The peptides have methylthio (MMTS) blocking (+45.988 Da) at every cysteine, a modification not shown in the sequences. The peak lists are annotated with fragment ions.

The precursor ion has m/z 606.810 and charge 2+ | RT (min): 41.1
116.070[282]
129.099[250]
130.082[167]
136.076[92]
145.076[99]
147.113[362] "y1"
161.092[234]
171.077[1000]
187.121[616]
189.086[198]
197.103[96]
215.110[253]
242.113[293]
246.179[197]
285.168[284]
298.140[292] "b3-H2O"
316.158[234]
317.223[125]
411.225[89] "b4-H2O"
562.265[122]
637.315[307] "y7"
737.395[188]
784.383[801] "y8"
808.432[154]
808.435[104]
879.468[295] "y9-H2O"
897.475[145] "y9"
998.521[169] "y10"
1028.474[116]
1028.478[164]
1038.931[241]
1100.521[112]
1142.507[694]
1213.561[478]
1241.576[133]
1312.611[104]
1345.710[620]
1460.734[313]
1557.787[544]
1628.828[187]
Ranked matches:
  DVTIFGTSSASK, probability 90%
Theoretical neutral mass: 1211.6034 Da; Bond coverage: 5 of 11; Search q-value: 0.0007; Precursor neutral mass: 1211.605 Da; Stretches of unproven order: D1-V2, G6-S11
Further peaks fit a co-eluting peptide: STAPDTRPVAAACNVAVK (3+, m/z 606.31): b2 = 189.086, y13 = 1345.710, y14 = 1460.734, y15 = 1557.787, y16 = 1628.828

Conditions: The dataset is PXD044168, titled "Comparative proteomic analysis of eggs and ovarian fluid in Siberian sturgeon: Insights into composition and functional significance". The sample was sourced from Acipenser baerii. Proteins were digested with trypsin. Instrument: Orbitrap Exploris 480.